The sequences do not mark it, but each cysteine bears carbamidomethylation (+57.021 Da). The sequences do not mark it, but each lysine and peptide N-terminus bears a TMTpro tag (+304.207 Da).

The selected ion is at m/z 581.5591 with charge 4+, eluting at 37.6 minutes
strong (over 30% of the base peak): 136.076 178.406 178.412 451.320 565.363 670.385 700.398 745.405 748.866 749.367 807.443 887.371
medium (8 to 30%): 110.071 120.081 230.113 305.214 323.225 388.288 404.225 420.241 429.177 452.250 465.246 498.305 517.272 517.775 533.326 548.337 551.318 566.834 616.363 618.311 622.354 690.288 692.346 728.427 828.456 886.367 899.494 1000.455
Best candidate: LDHHPEW[+15.9949]FNVYNK
Conf.: very likely
Modified residues: oxidation on W7; Molecular formula: C96[13C]14H157N23[15N]4O28; Calculated monoisotopic mass: 2322.2042 Da; Error: +1.3 ppm; Backbone bonds with an ion: 9 of 12; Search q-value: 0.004; Neutral mass: 2322.207 Da; Residues the ladder does not order: L1-D2, P5-E6, F8-N9
Ion assignments:
* 451.32 = y1
* 565.36 = y2
* 728.43 = y3
* 533.33 = b2
* 670.39 = b3
* 807.44 = b4
* 404.23 = b4 2+
* 517.27 = b6 2+
* 618.31 = b7 2+
* 748.87 = b9 2+
* 548.34 = y2-NH3
* 429.18 = internal PEW[+15.9949]
* 690.29 = internal PEW[+15.9949]FN
* 110.07 = imm(H)
* 120.08 = imm(F)
* 136.08 = imm(Y)
* 305.21 = intact tag
* 517.78 = b6 2+ 13C
* 749.37 = b9 2+ 13C

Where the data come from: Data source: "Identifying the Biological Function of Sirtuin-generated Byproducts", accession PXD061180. The sample is from Homo sapiens. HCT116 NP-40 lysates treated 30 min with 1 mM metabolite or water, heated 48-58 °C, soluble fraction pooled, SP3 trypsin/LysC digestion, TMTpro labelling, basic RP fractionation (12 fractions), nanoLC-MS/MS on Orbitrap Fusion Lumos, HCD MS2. Digestion was done with trypsin. Fragmentation was carried out by HCD, with Orbitrap Fusion Lumos as the instrument.